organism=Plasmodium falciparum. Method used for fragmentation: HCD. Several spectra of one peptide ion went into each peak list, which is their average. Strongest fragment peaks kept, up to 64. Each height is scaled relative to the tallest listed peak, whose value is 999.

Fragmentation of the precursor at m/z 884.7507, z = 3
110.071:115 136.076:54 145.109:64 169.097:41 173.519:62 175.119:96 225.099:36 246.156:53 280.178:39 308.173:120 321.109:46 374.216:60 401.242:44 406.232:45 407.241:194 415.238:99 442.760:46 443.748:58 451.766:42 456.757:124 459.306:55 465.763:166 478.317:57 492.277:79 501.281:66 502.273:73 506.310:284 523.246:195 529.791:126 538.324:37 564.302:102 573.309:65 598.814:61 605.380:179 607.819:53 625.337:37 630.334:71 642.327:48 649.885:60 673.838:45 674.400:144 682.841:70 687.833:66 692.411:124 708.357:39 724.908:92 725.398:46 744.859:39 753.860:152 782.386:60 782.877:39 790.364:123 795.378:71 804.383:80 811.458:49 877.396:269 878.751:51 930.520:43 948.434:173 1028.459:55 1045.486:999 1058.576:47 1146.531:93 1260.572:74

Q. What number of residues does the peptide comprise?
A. Residues: 23.

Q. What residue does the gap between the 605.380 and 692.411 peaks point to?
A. Measured gap 87.031 versus residue mass 87.032: a match to serine (S).

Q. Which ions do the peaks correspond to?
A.
175.119 → y1
246.156 → y2
374.216 → y3
502.273 → y4
630.334 → y5
790.364 → y6
877.396 → y7
948.434 → y8
1045.486 → y9
523.246 → y9²⁺
1146.531 → y10
1260.572 → y11
308.173 → b1
407.241 → b2
506.310 → b3
605.380 → b4
692.411 → b5
415.238 → b6²⁺
930.520 → b7
465.763 → b7²⁺
501.281 → b8²⁺
1058.576 → b9
529.791 → b9²⁺
573.309 → b10²⁺
753.860 → b13²⁺
804.383 → b14²⁺
1028.459 → y9-NH3
674.400 → b5-H2O
811.458 → b6-H2O
406.232 → b6-H2O²⁺
456.757 → b7-H2O²⁺
492.277 → b8-H2O²⁺
564.302 → b10-H2O²⁺
607.819 → b11-H2O²⁺
687.833 → b12-H2O²⁺
744.859 → b13-H2O²⁺
795.378 → b14-H2O²⁺
280.178 → a1
478.317 → a3
878.751 → parent-H2O³⁺
169.097 → int(PA)
225.099 → int(SH)
110.071 → imm(H)
136.076 → imm(Y)
145.109 → cleaved tag

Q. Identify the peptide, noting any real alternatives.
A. [+144.1021]-YVVVSHTAGSSC[+57.0215]NTPASC[+57.0215]QQQAR
Est. probability: 99%

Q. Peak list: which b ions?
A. b1, b2, b3, b4, b5, b6, b7, b8, b9, b10, b13 and b14.

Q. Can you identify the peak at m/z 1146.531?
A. It is y10 at m/z 1146.531: the last 10 residues (TPASCQQQAR), charge 1+.

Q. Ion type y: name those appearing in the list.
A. y1, y2, y3, y4, y5, y6, y7, y8, y9, y10 and y11.